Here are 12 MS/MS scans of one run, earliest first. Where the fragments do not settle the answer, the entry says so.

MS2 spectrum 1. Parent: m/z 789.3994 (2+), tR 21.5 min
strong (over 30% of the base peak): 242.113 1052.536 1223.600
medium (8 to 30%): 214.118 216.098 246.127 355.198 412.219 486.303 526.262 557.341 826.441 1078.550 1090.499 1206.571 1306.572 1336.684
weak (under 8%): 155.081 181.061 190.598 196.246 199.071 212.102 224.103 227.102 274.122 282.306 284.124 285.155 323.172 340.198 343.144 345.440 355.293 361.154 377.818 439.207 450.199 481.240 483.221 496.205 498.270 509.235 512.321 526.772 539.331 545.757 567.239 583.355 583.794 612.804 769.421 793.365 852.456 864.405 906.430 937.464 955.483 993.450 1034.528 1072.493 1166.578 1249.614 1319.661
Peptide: (+26)-SQIGNPEGPDAPNKK (0.85); else none of these (0.15)
Monoisotopic mass: 1576.7845 Da | Mass error: -0.2 ppm | Protein's organism: Flavobacterium johnsoniae
Marked peaks: 155.081 internal GP; 212.102 internal NP; 214.118 a_2; 224.103 b_2-H2O; 227.102 internal PE; 242.113 b_2; 284.124 internal PEG; 285.155 internal IGN; 340.198 internal PNK; 355.198 b_3; 412.219 b_4; 486.303 y_4; 496.205 internal PEGPD; 498.270 a_5; 509.235 b_5-NH3; 526.262 b_5; 526.772 y_10++; 557.341 y_5; 567.239 internal PEGPDA; 583.794 y_11++; 769.421 y_7; 826.441 y_8; 906.430 b_9; 955.483 y_9; 1034.528 y_10-H2O; 1052.536 y_10; 1166.578 y_11; 1206.571 y_12-NH3; 1223.600 y_12; 1319.661 y_13-NH3; 1336.684 y_13

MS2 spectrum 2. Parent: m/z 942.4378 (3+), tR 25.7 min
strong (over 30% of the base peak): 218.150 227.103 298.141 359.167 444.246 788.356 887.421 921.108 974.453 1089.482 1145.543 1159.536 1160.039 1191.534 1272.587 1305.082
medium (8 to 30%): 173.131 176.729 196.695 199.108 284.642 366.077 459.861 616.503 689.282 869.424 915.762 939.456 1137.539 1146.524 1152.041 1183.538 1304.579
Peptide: RSDNESVVSN(deam)GNM(ox)YTIRPNTEPEAK (0.80); else none of these (0.20)
Marked peaks: 199.108 internal EP-CO; 218.150 y_2; 227.103 internal EP; 298.141 internal PEA; 359.167 b_3; 444.246 y_4; 689.282 b_6; 788.356 b_7; 887.421 b_8; 921.108 precursor-CH4SO+++; 974.453 b_9; 1089.482 b_10; 1191.534 b_21++; 1304.579 b_23++; 1305.082 b_23++ isotope

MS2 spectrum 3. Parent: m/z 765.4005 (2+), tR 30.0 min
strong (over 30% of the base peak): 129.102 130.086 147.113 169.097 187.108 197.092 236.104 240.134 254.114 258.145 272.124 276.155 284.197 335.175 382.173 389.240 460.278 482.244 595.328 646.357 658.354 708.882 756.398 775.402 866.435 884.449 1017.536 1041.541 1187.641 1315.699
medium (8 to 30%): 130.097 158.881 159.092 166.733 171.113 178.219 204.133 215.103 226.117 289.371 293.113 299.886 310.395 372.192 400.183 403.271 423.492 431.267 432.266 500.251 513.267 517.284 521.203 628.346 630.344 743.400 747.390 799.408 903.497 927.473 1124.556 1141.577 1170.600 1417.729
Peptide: (ac)-ATGAGLNKEWAIEK (0.90)
Formula: C68H108N18O22 | Monoisotopic mass: 1528.7886 Da | Mass error: -1.4 ppm | Protein's organism: Flavobacterium johnsoniae
Marked peaks: 129.102 y_1-H2O; 130.086 y_1-NH3; 147.113 y_1; 159.092 immonium W; 171.113 internal GL; 187.108 a_2; 197.092 b_2-H2O; 215.103 b_2; 254.114 b_3-H2O; 258.145 y_2-H2O; 272.124 b_3; 276.155 y_2; 382.173 b_5-H2O; 389.240 y_3; 400.183 b_5; 460.278 y_4; 500.251 internal EWAI; 513.267 b_6; 628.346 y_5-H2O; 646.357 y_5; 658.354 y_12++; 708.882 y_13++; 756.398 precursor-H2O++; 775.402 y_6; 866.435 b_9-H2O; 884.449 b_9; 903.497 y_7; 1017.536 y_8; 1187.641 y_10; 1315.699 y_12

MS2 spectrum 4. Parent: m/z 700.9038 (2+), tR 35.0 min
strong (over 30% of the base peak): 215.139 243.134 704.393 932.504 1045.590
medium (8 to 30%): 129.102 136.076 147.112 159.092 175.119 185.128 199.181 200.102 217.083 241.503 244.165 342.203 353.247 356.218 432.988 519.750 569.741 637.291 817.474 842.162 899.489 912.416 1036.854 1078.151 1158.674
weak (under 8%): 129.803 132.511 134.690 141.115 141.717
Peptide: LEILDLSNN(deam)KIK (0.50); else LEILDLSN(deam)NKIK (0.45)
The peaks do not settle the modification site.
Protein's organism: Flavobacterium johnsoniae
Marked peaks, assuming the first: 129.102 y_1-H2O; 147.112 y_1; 215.139 a_2; 243.134 b_2; 342.203 internal ILD; 356.218 b_3; 704.393 y_6; 817.474 y_7; 932.504 y_8; 1045.590 y_9; 1158.674 y_10

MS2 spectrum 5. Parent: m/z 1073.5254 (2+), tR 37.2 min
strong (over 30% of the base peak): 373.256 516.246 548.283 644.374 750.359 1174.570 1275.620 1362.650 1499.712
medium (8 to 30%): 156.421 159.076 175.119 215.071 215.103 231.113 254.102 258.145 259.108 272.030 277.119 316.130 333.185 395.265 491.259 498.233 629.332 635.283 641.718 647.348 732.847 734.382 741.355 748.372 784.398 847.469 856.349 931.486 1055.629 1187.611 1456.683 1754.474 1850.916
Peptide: (ac)-SFGVTIHSTGGETADVGDVVR (0.35); else none of these (0.65)
Marked peaks: 159.076 internal TG; 175.119 y_1; 215.103 internal DV; 258.145 internal GVT; 259.108 b_2-H2O; 277.119 b_2; 316.130 b_3-H2O; 373.256 y_3; 516.246 b_5-H2O; 629.332 b_6-H2O; 644.374 y_6; 741.355 y_15-H2O++; 750.359 y_15++; 784.398 b_7; 931.486 y_9; 1174.570 y_12; 1275.620 y_13; 1362.650 y_14; 1499.712 y_15

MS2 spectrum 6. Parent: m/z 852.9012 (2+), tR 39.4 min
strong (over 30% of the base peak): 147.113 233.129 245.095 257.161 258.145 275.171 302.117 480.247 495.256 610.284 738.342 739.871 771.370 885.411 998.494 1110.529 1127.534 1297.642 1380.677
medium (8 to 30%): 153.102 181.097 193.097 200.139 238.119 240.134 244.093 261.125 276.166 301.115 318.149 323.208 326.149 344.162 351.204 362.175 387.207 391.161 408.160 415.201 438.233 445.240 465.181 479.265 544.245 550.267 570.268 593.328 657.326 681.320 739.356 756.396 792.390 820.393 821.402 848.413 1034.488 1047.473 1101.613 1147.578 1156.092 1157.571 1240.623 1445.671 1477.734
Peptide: YPM(ox)GLELFGAN(deam)GYQK (0.99)
Formula: C78H113N17O24S | Monoisotopic mass: 1703.7865 Da | Mass error: +0.8 ppm | Protein's organism: Flavobacterium johnsoniae
Marked peaks: 147.113 y_1; 233.129 a_2; 244.093 internal GAN(deam); 245.095 internal PM(ox); 257.161 y_2-H2O; 258.145 y_2-NH3; 261.125 b_2; 275.171 y_2; 301.115 internal GAN(deam)G; 302.117 internal PM(ox)G; 318.149 internal M(ox)GL; 344.162 b_3-CH4SO; 391.161 internal FGAN(deam); 408.160 b_3; 415.201 internal PM(ox)GL; 438.233 y_3; 465.181 b_4; 495.256 y_4; 544.245 internal PM(ox)GLE; 610.284 y_5; 657.326 internal PM(ox)GLEL; 681.320 y_6; 738.342 y_7; 756.396 b_7-CH4SO; 771.370 y_14++; 820.393 b_7; 885.411 y_8; 998.494 y_9; 1127.534 y_10; 1240.623 y_11; 1297.642 y_12; 1380.677 y_13-CH4SO; 1477.734 y_14-CH4SO

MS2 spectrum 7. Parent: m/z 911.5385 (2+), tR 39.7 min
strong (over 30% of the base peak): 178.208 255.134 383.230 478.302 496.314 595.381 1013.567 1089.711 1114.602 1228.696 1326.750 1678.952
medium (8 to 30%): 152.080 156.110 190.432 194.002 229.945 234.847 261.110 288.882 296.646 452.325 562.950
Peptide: (+26)-IDKIVITPIAANAESIK (0.35); else none of these (0.65)
Marked peaks: 255.134 b_2; 383.230 b_3; 478.302 b_4-H2O; 496.314 b_4; 595.381 b_5; 1013.567 y_10; 1114.602 y_11; 1326.750 y_13

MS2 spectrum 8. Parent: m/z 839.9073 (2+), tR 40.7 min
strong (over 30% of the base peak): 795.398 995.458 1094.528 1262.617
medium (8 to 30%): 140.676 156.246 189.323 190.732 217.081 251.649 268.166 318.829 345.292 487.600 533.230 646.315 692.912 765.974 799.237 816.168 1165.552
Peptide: LSDTPAVFW(ox)LDENR (0.40); else none of these (0.60)
Marked peaks: 217.081 internal DT; 268.166 internal PAV; 533.230 y_4; 646.315 y_5; 995.458 y_7; 1094.528 y_8; 1262.617 y_10

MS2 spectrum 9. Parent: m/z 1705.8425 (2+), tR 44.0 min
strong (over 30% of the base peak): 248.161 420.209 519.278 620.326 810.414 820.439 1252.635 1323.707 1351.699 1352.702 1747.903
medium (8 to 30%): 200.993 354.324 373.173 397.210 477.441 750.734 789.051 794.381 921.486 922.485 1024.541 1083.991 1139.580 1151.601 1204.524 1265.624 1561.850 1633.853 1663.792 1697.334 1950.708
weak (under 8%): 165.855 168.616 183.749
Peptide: RVYLYDLTNNVPLADYYADQTTSLTVGDTK isolated at M+1 (0.90)
Formula: C152H233N37O52 | Monoisotopic mass: 3408.6725 Da | Protein's organism: Flavobacterium johnsoniae
Marked peaks: 248.161 y_2; 373.173 internal TVGD; 397.210 internal PLAD; 420.209 y_4; 519.278 y_5; 620.326 y_6; 810.414 b_6; 820.439 y_8; 921.486 y_9; 922.485 y_9 isotope; 1024.541 b_8; 1252.635 b_10; 1265.624 y_12; 1323.707 a_11; 1351.699 b_11; 1352.702 b_11 isotope; 1561.850 b_13; 1747.903 b_15

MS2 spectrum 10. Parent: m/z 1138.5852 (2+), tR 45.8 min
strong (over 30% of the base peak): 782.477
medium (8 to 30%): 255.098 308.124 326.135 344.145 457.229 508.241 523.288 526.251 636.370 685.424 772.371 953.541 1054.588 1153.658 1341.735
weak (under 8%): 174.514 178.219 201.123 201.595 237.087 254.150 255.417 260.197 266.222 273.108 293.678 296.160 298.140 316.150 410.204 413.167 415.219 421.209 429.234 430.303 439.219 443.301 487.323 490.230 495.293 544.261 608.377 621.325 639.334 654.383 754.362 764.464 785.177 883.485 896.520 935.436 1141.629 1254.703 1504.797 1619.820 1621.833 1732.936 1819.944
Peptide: (ac)-ETALSLDYSTVTGNPPTGGLLK (0.85); else none of these (0.15)
Formula: C100H162N24O36 | Monoisotopic mass: 2275.1584 Da | Mass error: -1.1 ppm | Protein's organism: Flavobacterium johnsoniae
Marked peaks: 201.123 internal LS; 255.098 b_2-H2O; 260.197 y_2; 273.108 b_2; 296.160 internal PPT; 316.150 a_3; 326.135 b_3-H2O; 344.145 b_3; 410.204 internal NPPT; 429.234 a_4; 430.303 y_4; 439.219 b_4-H2O; 457.229 b_4; 487.323 y_5; 523.288 internal PPTGGL; 526.251 b_5-H2O; 544.261 b_5; 639.334 b_6-H2O; 685.424 y_7; 754.362 b_7-H2O; 764.464 y_8-H2O; 772.371 b_7; 782.477 y_8; 896.520 y_9; 935.436 b_8; 953.541 y_10; 1054.588 y_11; 1153.658 y_12; 1254.703 y_13; 1341.735 y_14; 1504.797 y_15; 1619.820 y_16; 1819.944 y_18

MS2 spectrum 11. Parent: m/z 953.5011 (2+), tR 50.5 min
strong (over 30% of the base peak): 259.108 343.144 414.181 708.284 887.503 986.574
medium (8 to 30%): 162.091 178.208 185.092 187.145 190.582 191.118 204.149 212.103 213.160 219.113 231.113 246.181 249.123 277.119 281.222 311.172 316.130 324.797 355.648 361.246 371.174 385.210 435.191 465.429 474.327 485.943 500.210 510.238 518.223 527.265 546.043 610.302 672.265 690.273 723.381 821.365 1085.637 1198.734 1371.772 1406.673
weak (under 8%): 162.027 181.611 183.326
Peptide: (ac)-FSGTTGDIVVPNMAITIK (0.40); else none of these (0.60)
Marked peaks: 162.091 a_1; 212.103 internal PN; 213.160 internal IV; 249.123 a_2; 259.108 b_2-H2O; 277.119 b_2; 311.172 internal VPN; 316.130 b_3-H2O; 343.144 internal PNM; 361.246 y_3; 385.210 internal GDIV; 414.181 internal PNMA; 435.191 b_4; 474.327 y_4; 518.223 b_5-H2O; 527.265 internal PNMAI; 690.273 b_7-H2O; 708.284 b_7; 821.365 b_8; 887.503 y_8; 986.574 y_9; 1085.637 y_10; 1198.734 y_11

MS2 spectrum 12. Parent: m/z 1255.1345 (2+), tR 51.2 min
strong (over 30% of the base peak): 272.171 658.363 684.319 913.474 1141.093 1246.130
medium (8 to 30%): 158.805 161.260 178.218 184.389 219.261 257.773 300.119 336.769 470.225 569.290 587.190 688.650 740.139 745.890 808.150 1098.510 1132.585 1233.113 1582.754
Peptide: (ac)-ADALGVDIITTSLGYFGDRTEPR (0.35); else none of these (0.65)
Marked peaks: 272.171 y_2; 300.119 b_3; 470.225 b_5; 569.290 b_6; 658.363 y_5; 684.319 b_7; 913.474 y_16++; 1132.585 y_21-NH3++; 1141.093 y_21++; 1246.130 precursor-H2O++; 1582.754 y_14-NH3

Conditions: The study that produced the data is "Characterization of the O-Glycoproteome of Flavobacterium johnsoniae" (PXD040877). The sample was taken from Flavobacterium johnsoniae UW101. The digesting enzyme was trypsin. Acquisition was done on Orbitrap Fusion Lumos.